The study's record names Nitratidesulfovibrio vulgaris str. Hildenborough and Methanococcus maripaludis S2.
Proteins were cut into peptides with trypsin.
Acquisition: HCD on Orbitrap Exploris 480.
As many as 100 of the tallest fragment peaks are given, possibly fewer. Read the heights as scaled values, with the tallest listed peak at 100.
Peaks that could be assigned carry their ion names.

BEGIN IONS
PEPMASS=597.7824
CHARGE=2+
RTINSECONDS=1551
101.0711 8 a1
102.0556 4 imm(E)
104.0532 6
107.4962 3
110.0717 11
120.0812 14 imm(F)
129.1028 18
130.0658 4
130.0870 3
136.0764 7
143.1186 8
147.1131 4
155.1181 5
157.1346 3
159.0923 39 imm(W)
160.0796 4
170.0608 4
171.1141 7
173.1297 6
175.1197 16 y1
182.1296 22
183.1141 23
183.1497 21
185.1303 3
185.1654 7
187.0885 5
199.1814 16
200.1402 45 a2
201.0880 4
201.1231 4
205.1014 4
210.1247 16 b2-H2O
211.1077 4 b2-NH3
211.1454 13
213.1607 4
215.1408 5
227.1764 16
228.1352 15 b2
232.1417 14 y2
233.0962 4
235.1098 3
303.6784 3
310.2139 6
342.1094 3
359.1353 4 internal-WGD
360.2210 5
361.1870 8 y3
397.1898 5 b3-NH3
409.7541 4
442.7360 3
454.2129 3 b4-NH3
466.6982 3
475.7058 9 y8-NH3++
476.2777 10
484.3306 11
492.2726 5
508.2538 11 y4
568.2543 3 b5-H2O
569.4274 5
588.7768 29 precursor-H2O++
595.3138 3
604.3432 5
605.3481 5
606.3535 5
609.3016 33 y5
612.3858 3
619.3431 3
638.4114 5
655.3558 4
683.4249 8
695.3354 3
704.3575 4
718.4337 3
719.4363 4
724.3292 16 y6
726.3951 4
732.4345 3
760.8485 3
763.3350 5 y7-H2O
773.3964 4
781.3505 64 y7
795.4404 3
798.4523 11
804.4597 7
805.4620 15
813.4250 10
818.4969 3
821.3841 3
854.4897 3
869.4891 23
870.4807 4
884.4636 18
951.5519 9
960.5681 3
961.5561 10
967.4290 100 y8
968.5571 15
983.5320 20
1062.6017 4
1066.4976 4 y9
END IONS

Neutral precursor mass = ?
Using (m/z − 1.00728) × 2, the mass is 1193.550 Da.

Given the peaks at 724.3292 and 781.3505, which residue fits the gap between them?
The two peaks differ by 57.0213; this matches glycine (G), residue mass 57.0215.

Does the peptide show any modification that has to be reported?
No, none.

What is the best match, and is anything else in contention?
QVWGDTFEGR 0.99
Looks chimeric with: ILVADAQPLVR (2+), giving b2 227.1764, y5 612.3858, y6 683.4249, y7 798.4523, y8 869.4891, y9 968.5571